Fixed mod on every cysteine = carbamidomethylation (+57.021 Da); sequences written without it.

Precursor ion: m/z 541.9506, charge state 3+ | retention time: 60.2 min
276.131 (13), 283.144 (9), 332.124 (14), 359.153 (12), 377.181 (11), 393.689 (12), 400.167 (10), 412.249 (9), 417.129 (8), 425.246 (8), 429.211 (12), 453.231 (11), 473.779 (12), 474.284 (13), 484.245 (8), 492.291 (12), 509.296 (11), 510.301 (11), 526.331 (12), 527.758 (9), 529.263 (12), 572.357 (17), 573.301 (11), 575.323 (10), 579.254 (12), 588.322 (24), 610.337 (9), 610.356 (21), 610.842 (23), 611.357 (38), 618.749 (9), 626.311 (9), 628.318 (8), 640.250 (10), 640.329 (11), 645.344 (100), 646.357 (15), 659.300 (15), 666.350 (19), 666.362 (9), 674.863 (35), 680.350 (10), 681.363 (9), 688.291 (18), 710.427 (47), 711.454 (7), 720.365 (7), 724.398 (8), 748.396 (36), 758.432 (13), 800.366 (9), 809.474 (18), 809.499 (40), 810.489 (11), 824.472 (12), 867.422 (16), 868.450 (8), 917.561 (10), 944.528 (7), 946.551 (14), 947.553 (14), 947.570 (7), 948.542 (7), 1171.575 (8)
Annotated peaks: 710.427: y6, 809.499: y7, 611.357: y5, 748.396: y13^2, 674.863: y12^2, 666.350: y12-NH3^2, 332.124: EAM internal, 947.553: y8 isotope, 946.551: y8, 276.131: b3, 474.284: y8^2 isotope, 473.779: y8^2, 509.296: y9^2, 610.337: y11^2
Peptide: GAFEAMAHVVSLVHR
P(correct): 99%
Alternatives: none
Formula: C72H114N22O19S; Theoretical neutral mass: 1622.8351 Da; Bonds covered: 8 of 14; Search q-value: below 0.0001; Residues whose order the peaks leave open: G1-A2, A5-M6, S11-R15

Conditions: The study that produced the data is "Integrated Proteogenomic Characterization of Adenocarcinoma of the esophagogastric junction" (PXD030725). The sample analysed here came from Homo sapiens. Digestion: trypsin. The measurements were made on autoflex.